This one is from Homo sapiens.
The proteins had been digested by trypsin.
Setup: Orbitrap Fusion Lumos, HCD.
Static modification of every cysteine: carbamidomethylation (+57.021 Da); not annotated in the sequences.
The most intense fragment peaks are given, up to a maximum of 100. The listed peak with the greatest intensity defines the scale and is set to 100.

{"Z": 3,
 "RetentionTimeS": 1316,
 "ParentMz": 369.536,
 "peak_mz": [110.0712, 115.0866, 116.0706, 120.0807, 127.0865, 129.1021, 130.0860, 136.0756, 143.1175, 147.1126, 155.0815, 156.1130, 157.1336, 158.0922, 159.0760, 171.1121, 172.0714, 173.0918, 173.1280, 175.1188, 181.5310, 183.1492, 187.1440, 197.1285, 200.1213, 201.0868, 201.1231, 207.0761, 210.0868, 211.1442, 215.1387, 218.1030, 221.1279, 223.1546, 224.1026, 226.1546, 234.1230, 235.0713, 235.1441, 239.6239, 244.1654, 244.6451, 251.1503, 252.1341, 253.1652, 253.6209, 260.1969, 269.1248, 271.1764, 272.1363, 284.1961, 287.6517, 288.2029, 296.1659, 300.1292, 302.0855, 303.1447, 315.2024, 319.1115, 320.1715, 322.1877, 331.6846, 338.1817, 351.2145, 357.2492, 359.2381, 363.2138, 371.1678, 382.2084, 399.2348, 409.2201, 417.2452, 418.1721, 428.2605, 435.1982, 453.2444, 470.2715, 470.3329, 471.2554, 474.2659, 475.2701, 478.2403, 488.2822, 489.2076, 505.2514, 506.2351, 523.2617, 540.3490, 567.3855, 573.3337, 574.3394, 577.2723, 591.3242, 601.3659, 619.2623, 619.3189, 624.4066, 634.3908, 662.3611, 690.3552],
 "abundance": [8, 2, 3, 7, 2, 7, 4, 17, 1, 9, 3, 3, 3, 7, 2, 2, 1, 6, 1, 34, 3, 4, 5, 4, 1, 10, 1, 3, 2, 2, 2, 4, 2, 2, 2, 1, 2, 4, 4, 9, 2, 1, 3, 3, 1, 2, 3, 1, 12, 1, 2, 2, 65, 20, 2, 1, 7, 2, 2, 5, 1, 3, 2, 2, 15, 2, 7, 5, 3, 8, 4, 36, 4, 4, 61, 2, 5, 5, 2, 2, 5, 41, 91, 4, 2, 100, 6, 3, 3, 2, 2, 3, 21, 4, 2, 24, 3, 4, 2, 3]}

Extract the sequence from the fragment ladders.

In neutral form, the 3+ precursor at m/z 369.536 has a mass of 1105.586 Da.

The y series goes from the C-terminus, and its starting value is water plus a proton (19.018):
y1 175.1188: +156.1010 = R
y2 288.2029: +113.0841 = L/I
y3 417.2452: +129.0423 = E
y4 488.2822: +71.0370 = A
y5 601.3659: +113.0837 = L/I
The gap from the last y ion to the whole peptide (MH+) is 505.23, which corresponds to a gap that this step does not resolve

b ions: N-terminus first, starting mass one proton (1.007):
b2 320.1715: +319.1642 = a gap that fits R + Y (order open)
b3 435.1982: +115.0267 = D
b4 506.2351: +71.0369 = A
b5 619.3189: +113.0838 = L/I
b6 690.3552: +71.0363 = A
Last b ion to whole peptide (MH+, less water): 398.23 = a gap that this step does not resolve

These singly charged ions give only part of the sequence: <gap 319.1642>DALAELR. Read L as L or I.

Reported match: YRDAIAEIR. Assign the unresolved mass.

YR accounts for the 319.1642 gap (calc. 319.164).
The whole peptide comes to 1105.588 Da, against 1105.586 measured.

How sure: 0.99
Fragment assignments:
175.1188: y1
288.2029: y2
417.2452: y3
488.2822: y4
244.6451: y4++
601.3659: y5
320.1715: b2
435.1982: b3
218.1030: b3++
506.2351: b4
253.6209: b4++
619.3189: b5
690.3552: b6
158.0922: y1-NH3
271.1764: y2-NH3
399.2348: y3-H2O
200.1213: y3-H2O++
470.2715: y4-H2O
471.2554: y4-NH3
303.1447: b2-NH3
418.1721: b3-NH3
489.2076: b4-NH3
478.2403: a4
591.3242: a5
662.3611: a6
173.0918: int. AE-CO
201.0868: int. AE
272.1363: int. RD
136.0756: Imm-Y